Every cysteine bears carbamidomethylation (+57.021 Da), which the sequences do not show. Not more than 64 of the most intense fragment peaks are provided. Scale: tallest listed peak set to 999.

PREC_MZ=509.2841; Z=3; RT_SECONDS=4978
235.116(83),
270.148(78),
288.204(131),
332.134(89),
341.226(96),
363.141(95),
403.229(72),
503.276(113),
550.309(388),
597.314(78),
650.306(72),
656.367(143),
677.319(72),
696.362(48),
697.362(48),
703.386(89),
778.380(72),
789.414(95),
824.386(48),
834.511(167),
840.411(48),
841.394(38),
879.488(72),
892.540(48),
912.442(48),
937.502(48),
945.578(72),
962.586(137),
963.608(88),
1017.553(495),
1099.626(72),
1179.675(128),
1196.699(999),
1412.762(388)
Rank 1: LTDPHQAYVQILK, 99%
PTMs: none
Chemical formula: C70H112N18O20
Precursor mass error: +0.3 ppm
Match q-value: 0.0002
Precursor neutral mass: 1524.830 Da
Order taken from the database: A7-K13
Assigned peaks: 834.51 is y7, 962.59 is y8, 1099.63 is y9, 550.31 is y9++, 1196.70 is y10, 656.37 is y11++, 1412.76 is y12, 1179.68 is y10-NH3, 503.28 is precursor-H2O+++

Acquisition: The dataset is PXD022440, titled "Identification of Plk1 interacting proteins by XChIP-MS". Origin (species): Xenopus laevis. Experimental condition: material: chromatin immunoprecipitate from sperm nuclei replicated in egg extract; extract: formaldehyde cross-linked chromatin immunoprecipitation, in-gel tryptic digest. Enzyme used for proteolysis: trypsin. Mass spectrometer: TripleTOF 4600.